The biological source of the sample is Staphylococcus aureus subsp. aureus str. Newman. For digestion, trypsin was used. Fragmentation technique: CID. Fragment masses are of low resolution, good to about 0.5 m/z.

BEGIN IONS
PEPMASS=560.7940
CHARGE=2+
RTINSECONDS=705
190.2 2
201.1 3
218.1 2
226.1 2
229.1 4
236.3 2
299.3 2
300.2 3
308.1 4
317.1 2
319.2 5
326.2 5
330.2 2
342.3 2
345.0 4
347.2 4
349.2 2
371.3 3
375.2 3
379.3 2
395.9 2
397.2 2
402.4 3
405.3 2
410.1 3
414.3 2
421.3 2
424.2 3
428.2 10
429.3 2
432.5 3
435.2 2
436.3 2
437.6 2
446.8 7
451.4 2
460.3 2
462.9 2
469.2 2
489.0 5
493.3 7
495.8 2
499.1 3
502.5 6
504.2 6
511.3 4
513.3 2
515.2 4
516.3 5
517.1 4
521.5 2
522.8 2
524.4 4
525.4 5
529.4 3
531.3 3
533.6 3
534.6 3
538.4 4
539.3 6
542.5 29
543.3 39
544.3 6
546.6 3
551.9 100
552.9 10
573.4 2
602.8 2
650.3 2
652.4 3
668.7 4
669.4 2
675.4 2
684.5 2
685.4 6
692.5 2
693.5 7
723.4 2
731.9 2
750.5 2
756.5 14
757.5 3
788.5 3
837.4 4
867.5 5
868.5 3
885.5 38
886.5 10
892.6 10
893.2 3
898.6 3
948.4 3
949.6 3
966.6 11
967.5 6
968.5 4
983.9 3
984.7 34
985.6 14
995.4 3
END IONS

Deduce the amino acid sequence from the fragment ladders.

The precursor is at m/z 560.7940, its charge is 2+, and its neutral mass is 1119.573 Da.

In the y series, reading runs from the C-terminus and begins at water plus a proton (19.018):
y 371.3: +352.3 = an open gap
y 428.2: +56.9 = G
y 685.4: +257.2 = a gap that could be A + W, or C(+57.02) + P, or E + K/Q, or R + T
y 756.5: +71.1 = A
y 885.5: +129.0 = E
y 984.7: +99.2 = V
Whole peptide (MH+) minus the last y ion: 135.9 = an open gap

b ions read from the N-terminal end; the starting point is a proton (1.007):
b 436.3: +435.3 = an open gap
b 693.5: +257.2 = a gap that could be A + W, or C(+57.02) + P, or E + K/Q, or R + T
b 750.5: +57.0 = G
b 837.4: +86.9 = S
b 966.6: +129.2 = E
From the final b ion to the full peptide (MH+, water subtracted): 136.0 = an open gap

That gives [gap 135.9]VEA[gap 257.2]GSE[gap 136.0]; these steps do not settle the rest.

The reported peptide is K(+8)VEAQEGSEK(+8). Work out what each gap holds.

135.9 = K(+8) (calculated 136.109)
257.2 = QE (calculated 257.101)
136.0 = K(+8) (calculated 136.109)
Its calculated mass is 1119.574 Da, and the precursor gives 1119.573.

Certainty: 0.99
Explained peaks:
| m/z | ion |
|---|---|
| 371.3 | y3 |
| 428.2 | y4 |
| 429.3 | y4 M+1 |
| 436.3 | b4 |
| 539.3 | y5-18 |
| 551.9 | p-18^2 |
| 685.4 | y6 |
| 693.5 | b6 |
| 750.5 | b7 |
| 756.5 | y7 |
| 757.5 | y7 M+1 |
| 837.4 | b8 |
| 867.5 | y8-18 |
| 885.5 | y8 |
| 886.5 | y8 M+1 |
| 966.6 | b9 |
| 984.7 | y9 |
| 985.6 | y9 M+1 |